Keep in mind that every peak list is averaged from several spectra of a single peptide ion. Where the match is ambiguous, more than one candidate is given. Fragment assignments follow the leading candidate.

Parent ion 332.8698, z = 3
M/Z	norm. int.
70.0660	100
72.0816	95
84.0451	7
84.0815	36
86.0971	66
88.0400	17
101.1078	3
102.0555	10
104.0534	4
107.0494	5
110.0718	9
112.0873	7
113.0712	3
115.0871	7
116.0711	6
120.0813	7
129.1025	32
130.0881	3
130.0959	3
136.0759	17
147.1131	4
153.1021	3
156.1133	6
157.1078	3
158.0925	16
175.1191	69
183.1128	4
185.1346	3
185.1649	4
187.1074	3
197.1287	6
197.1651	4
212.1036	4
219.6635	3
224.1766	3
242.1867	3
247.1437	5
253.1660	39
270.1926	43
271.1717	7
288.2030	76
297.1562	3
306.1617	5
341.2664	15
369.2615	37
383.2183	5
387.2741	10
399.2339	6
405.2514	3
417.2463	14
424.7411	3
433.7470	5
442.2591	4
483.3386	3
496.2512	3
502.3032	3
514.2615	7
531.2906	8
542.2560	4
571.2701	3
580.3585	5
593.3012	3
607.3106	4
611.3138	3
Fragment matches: y1 (175.12), y2 (288.20), y3 (417.25), y4 (531.29), y7^2 (442.26), b2 (270.19), b3 (369.26), b3^2 (185.13), b5 (580.36), y1-H2O (157.11), y1-NH3 (158.09), y3-H2O (399.23), y4-NH3 (514.26), y5-NH3 (611.31), y5-NH3^2 (306.16), y7-NH3^2 (433.75), b2-NH3 (253.17), a3 (341.27), internal VP (197.13), internal PN (212.10), imm. P (70.07), imm. V (72.08), imm. E-H2O (84.05), imm. L/I (86.10), imm. E (102.06), imm. R-NH3 (112.09)
Candidate sequences:
1) LRVPNEIR	very strong
Modified residues: none
Molecular formula: C43H77N15O12
Theoretical neutral mass: 995.5876 Da
Share of listed intensity explained: 73%
Order not fixed by the main ion series: none

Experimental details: Organism(s): Escherichia coli. Fragmentation | HCD.